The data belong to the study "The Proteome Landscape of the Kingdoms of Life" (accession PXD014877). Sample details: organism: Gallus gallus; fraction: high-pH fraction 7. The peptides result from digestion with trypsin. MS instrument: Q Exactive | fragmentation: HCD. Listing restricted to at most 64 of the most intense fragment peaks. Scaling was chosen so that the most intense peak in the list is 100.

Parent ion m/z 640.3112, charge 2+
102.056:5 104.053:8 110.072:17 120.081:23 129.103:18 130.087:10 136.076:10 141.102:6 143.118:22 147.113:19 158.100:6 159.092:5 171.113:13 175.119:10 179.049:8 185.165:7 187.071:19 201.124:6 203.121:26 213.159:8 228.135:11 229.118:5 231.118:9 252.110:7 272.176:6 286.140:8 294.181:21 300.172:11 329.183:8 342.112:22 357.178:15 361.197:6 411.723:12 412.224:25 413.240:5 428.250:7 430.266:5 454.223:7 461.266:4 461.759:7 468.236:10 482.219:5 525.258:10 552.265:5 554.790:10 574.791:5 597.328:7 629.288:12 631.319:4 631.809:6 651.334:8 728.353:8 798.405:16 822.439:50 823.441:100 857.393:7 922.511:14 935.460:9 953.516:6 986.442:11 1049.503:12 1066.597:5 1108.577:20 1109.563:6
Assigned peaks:
  147.113 y1 +K
  294.181 y2 +F
  552.265 y4 +EE
  651.334 y5 +V
  798.405 y6 +F
  935.460 y7 +H
  468.236 y7^2
  1049.503 y8 +N
  525.258 y8^2
  574.791 y9^2 +V
  231.118 b2 +MV
  482.219 b4 +NH
  629.288 b5 +F
  728.353 b6 +V
  857.393 b7 +E
  986.442 b8 +E
  129.103 y1-18
  130.087 y1-17
  203.121 a2
  454.223 a4
  102.056 Imm-E
  104.053 Imm-M
  110.072 Imm-H
  120.081 Imm-F
Peptide candidates:
1) MVNHFVEEFK (prob. 0.99)
PTMs: none; Calculated monoisotopic mass: 1278.6067 Da; Precursor mass error: +0.9 ppm; Intensity explained: 35%; Cleavages seen: 9 of 9; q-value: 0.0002; Observed mass: 1278.608 Da
Probably mixed in: GLGEVPQHVWR [z=2] - b2 171.113, y1 175.119, b3 228.135, b4 357.178, y2 361.197, y4 597.328, y6 822.439